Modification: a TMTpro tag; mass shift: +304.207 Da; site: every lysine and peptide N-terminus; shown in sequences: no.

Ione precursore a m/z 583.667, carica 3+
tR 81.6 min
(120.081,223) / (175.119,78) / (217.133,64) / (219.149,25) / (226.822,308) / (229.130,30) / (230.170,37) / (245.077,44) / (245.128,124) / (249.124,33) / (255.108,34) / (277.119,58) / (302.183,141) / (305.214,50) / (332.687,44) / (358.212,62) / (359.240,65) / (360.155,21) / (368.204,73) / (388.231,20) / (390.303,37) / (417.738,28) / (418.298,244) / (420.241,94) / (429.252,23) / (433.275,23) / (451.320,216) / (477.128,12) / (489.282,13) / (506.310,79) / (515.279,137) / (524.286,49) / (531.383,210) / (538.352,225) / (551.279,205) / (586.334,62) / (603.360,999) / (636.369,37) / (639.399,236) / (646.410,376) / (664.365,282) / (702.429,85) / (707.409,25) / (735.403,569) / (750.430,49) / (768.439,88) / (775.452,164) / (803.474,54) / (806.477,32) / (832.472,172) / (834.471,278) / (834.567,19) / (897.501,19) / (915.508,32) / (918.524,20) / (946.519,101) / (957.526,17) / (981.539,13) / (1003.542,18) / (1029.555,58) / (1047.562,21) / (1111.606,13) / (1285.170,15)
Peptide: LLDEGNTVPFIAR, 0.99
Mods: only the fixed ones; Intensity explained: 52%; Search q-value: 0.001; Residues whose order the peaks leave open: I11-A12
Assigned peaks: 175.119: y1; 359.240: y3; 506.310: y4; 603.360: y5; 302.183: y5²⁺; 702.429: y6; 803.474: y7; 418.298: b1; 531.383: b2; 646.410: b3; 775.452: b4; 832.472: b5; 946.519: b6; 1047.562: b7; 229.130: y2-NH3; 489.282: y4-NH3; 586.334: y5-NH3; 1029.555: b7-H2O; 390.303: a1; 918.524: a6; 217.133: int PF-CO; 245.077: int DE; 245.128: int PF; 358.212: int PFI; 429.252: int PFIA; 120.081: Imm-F; 305.214: whole tag

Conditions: The protease here was trypsin. Run on Orbitrap Fusion Lumos.